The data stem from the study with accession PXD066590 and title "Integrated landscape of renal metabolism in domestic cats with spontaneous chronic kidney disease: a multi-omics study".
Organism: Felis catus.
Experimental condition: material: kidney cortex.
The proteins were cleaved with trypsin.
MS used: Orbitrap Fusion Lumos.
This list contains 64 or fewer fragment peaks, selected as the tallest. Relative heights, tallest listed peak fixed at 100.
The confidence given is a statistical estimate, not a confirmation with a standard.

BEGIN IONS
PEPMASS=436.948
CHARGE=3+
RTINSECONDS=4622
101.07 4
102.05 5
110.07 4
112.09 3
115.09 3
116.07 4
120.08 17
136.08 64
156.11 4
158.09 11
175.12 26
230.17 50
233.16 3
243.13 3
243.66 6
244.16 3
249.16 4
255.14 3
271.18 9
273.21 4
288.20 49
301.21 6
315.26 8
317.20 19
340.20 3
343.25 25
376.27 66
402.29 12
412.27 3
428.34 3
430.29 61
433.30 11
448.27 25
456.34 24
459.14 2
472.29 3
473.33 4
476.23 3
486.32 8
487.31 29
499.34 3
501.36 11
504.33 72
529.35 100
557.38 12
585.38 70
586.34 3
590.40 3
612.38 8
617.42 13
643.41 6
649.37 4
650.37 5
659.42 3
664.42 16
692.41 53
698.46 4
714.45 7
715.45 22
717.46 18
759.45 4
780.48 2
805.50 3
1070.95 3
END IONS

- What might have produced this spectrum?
  [+229.1629]-SIVYIQK[+229.1629] - 0.98

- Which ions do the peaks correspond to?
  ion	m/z
b3	529.35
y2	504.33
y1	376.27
immonium Y	136.08
b2	430.29
b4	692.41
whole tag	230.17
y2-NH3	487.31
b1	317.20
a4	664.42
y3	617.42
a2	402.29
a3	501.36
y2-H2O	486.32
immonium Q	101.07
y2-NH3 2+	244.16
b2-H2O	412.27
b5	805.50
y4	780.48

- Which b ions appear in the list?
  b1, b2, b3, b4 and b5.

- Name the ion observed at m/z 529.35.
  The peak at m/z 529.35 is assigned to b3, which represents the first 3 residues (SIV), charge 1+.

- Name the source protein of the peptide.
  BD-FAE-like domain-containing protein (AFMID, A0ABI7ZWC9), residues 143 to 149.

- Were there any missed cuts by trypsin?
  The peptide contains none.